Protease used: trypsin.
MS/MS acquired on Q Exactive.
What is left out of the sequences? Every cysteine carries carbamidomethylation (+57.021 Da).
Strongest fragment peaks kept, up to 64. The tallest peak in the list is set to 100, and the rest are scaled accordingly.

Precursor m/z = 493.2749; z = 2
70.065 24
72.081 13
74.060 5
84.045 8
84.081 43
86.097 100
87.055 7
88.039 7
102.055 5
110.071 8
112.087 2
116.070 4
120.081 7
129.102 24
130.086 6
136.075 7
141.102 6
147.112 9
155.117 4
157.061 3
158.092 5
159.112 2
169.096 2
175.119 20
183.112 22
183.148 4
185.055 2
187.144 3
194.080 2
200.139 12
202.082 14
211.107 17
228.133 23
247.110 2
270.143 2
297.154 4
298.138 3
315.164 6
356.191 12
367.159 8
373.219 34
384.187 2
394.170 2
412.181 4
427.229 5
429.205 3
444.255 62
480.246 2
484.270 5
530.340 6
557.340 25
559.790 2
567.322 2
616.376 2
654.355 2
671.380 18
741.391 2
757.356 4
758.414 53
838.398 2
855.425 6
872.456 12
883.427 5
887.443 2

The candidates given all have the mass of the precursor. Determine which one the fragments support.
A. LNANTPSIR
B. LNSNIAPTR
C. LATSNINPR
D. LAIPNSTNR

Which one? B, LNSNIAPTR. Matched b and y fragment ions: 4 for A, 10 for B, 2 for C and 2 for D.

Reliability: very strong
Peak identities: 86.097 imm(L/I), 444.255 y4, 758.414 y7, 373.219 y3, 557.340 y5, 70.065 imm(P), 228.133 b2, 175.119 y1, 671.380 y6, 211.107 b2-NH3, 202.082 NS internal, 356.191 y3-NH3, 200.139 a2, 872.456 y8, 87.055 imm(N), 141.102 AP-CO internal, 315.164 b3, 855.425 y8-NH3, 74.060 imm(T), 158.092 y1-NH3, 427.229 y4-NH3, 484.270 p-H2O^2, 412.181 b4-NH3, 297.154 b3-H2O, 298.138 b3-NH3, 429.205 b4, 112.087 imm(R-NH3), 741.391 y7-NH3, 270.143 APT internal, 169.096 AP internal, 654.355 y6-NH3